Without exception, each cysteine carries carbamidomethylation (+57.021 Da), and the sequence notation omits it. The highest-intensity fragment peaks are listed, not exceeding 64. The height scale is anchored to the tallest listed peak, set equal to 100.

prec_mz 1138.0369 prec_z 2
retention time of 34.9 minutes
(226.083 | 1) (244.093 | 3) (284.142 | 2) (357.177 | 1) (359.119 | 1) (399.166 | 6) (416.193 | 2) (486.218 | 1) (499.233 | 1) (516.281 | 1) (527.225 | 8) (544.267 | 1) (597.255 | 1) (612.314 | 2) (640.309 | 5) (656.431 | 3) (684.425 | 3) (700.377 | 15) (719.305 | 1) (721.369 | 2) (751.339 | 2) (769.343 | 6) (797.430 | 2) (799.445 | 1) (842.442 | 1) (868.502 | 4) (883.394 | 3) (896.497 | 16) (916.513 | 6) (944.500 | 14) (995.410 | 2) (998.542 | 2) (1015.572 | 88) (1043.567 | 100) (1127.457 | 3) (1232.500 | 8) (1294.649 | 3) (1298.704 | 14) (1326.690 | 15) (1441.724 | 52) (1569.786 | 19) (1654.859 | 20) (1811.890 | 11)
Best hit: FPDALRPFVPWDQLENEDS 0.99
Modified residues: none; Calculated mass: 2274.0593 Da; Error: -0.0 ppm; Bonds covered: 8 of 18; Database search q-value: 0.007; Protein's organism: Homo sapiens; Cleavage: one end was not made by the enzyme
Peak identities: b9+ at 1043.567, a9+ at 1015.572, b12+ at 1441.724, b13+ at 1569.786, b6+ at 700.377, b11+ at 1326.690, a11+ at 1298.704, b8+ at 944.500, b15+ at 1811.890, y10+ at 1232.500, internal-PWDQ at 527.225, internal-PWD at 399.166, internal-PWDQL at 640.309, internal-DQ at 244.093, b12++ at 721.369, b7+ at 797.430, internal-PW at 284.142, internal-DQLE at 486.218, internal-NED at 359.119, internal-DQL at 357.177

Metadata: The material is from Homo sapiens. Quality control of a purified recombinant human EXT1-EXT2 heparan sulfate polymerase complex, secreted from FreeStyle 293-F cells, before cryo-EM structure determination. A single proteomic run of the purified protein was made to confirm its composition. Sample conditions: strain: FreeStyle 293-F; material: purified recombinant protein complex (EXT1-EXT2); genotype: co-expression of N-terminally truncated EXT1 and EXT2 (His-tagged, secreted); extract: in-gel trypsin digest. The peptides result from digestion with trypsin. Instrument of acquisition: Q Exactive.